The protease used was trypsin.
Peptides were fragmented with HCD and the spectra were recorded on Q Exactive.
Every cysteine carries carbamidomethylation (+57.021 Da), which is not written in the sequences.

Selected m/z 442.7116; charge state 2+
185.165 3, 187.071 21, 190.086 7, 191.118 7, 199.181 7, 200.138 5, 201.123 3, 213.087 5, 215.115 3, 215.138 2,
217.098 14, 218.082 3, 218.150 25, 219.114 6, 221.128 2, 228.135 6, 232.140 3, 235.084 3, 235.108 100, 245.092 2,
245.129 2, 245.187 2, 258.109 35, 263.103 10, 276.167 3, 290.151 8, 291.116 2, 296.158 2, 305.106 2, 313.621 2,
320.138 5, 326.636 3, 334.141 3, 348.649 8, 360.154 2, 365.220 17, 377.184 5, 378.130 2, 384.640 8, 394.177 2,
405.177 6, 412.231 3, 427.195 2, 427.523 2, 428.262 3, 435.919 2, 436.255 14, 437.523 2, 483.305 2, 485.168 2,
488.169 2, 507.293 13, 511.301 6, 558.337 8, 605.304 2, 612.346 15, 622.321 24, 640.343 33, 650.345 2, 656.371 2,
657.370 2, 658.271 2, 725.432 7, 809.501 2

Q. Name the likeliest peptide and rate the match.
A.
  DFDAAFAK [0.99]

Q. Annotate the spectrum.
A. 218.15 [y2]; 365.22 [y3]; 436.26 [y4]; 507.29 [y5]; 622.32 [y6]; 263.10 [b2]; 378.13 [b3]; 200.14 [y2-H2O]; 201.12 [y2-NH3]; 245.09 [b2-H2O]; 235.11 [a2]; 187.07 [int. DA]; 191.12 [int. AF-CO]; 219.11 [int. AF]; 258.11 [int. DAA]; 290.15 [int. AAF]; 334.14 [int. FDA]; 405.18 [int. FDAA]

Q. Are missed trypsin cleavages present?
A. Zero missed sites.

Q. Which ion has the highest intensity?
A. The ion a2 accounts for m/z 235.108: the first 2 residues (DF), charge 1+, minus CO.

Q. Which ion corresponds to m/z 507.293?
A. m/z: 507.293 | Ion: y5 | Description: the last 5 residues (AAFAK), charge 1+